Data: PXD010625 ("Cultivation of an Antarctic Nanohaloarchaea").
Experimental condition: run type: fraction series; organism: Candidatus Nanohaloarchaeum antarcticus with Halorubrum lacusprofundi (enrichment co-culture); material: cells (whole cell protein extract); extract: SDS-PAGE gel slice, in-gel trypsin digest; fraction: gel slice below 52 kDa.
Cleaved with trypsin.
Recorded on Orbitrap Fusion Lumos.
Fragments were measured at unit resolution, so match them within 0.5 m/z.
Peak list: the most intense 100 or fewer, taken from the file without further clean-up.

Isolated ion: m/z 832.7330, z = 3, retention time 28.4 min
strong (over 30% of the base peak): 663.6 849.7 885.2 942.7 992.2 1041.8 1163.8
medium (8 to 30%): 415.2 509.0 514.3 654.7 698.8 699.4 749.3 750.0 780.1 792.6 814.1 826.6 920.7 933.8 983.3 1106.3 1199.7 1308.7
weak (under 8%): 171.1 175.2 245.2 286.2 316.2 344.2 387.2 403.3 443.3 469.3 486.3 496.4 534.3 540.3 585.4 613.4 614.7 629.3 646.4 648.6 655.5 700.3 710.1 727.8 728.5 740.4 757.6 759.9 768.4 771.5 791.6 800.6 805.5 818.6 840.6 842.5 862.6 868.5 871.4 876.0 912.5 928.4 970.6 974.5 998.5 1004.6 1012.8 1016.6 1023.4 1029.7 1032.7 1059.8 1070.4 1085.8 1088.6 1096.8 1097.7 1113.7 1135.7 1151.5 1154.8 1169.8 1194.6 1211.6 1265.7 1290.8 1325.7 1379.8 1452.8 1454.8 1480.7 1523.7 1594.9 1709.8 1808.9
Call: VADEVVDAAETAPPDEQRAELDR (very high)
Monoisotopic mass: 2495.1776 Da; Precursor error: -0.2 ppm; Backbone bonds with an ion: 14 of 22; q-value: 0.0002; Measured neutral mass: 2495.177 Da
Assignments: 171.1 is b2, 175.2 is y1, 286.2 is b3, 403.3 is y3, 415.2 is b4, 509.0 is y8^2, 514.3 is b5, 613.4 is b6, 654.7 is y11-H2O^2 or y11-NH3^2, 663.6 is y11^2, 698.8 is y12^2, 728.5 is b7, 749.3 is y13^2, 814.1 is y14^2, 826.6 is parent-H2O^3, 849.7 is y15^2, 885.2 is y16^2, 933.8 is y17-H2O^2 or y17-NH3^2, 942.7 is y17^2, 983.3 is b19^2 or y18-H2O^2, 992.2 is y18^2, 998.5 is y8-H2O, 1016.6 is y8, 1041.8 is y19^2, 1106.3 is y20^2, 1163.8 is y21^2, 1211.6 is y10-NH3, 1308.7 is y11-NH3, 1325.7 is y11, 1480.7 is b15